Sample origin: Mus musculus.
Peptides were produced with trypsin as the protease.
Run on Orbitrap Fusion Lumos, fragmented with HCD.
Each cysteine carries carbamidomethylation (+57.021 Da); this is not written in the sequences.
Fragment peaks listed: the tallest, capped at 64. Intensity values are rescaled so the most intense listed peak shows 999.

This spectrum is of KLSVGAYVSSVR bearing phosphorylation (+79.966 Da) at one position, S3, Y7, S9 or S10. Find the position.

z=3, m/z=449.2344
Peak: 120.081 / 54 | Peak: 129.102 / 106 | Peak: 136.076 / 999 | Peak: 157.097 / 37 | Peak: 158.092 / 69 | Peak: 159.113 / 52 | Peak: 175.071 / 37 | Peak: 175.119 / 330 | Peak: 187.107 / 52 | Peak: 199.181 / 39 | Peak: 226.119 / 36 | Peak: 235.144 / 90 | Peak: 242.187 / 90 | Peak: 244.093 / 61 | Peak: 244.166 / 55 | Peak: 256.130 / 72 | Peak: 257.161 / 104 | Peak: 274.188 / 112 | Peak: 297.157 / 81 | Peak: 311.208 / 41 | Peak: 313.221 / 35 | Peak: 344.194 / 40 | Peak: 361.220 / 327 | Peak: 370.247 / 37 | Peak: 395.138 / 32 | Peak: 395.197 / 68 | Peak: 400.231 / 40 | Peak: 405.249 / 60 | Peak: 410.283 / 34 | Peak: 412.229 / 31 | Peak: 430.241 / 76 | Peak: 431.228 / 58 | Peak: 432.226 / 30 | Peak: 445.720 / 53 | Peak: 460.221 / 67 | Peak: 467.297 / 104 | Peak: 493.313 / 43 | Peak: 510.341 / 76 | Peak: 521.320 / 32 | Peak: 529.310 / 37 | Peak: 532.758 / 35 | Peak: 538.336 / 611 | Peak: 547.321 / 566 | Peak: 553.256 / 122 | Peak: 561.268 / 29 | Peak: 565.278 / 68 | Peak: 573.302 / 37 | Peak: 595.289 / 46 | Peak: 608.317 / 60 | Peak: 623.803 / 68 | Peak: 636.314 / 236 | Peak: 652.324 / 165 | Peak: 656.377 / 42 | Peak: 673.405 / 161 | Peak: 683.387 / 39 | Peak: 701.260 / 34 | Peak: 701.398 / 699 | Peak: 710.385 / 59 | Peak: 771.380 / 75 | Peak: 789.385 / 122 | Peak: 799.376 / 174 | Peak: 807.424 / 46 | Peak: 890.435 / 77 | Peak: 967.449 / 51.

With the modification on S3 there is a fit to b5 at 565.278, b6 at 636.314 and y6 at 710.385; with it on Y7 there is not. Take y5 at 547.321, b6 at 636.314 and b7 at 799.376: this evidence fits S3 and not S9. Compatible with y3 at 361.220, y5 at 547.321 and b6 at 636.314: S3. Not compatible: S10. KLS[Phospho]VGAYVSSVR, modified at S3.

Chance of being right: 99%
Assignments: [(136.076, "Y immonium"), (701.398, "b7-H3PO4"), (538.336, "b6-H3PO4"), (547.321, "y5"), (175.119, "y1"), (361.220, "y3"), (636.314, "b6"), (799.376, "b7"), (274.188, "y2"), (129.102, "internal-VG-CO"), (257.161, "y2-NH3"), (467.297, "b5-H3PO4"), (242.187, "b2"), (430.241, "y4-H2O"), (771.380, "a7"), (158.092, "y1-NH3"), (565.278, "b5"), (608.317, "a6"), (710.385, "y6"), (431.228, "y4-NH3"), (159.113, "internal-VS-CO"), (187.107, "internal-VS"), (311.208, "b3-H3PO4"), (344.194, "y3-NH3"), (529.310, "y5-H2O"), (157.097, "internal-VG"), (175.071, "internal-SS")]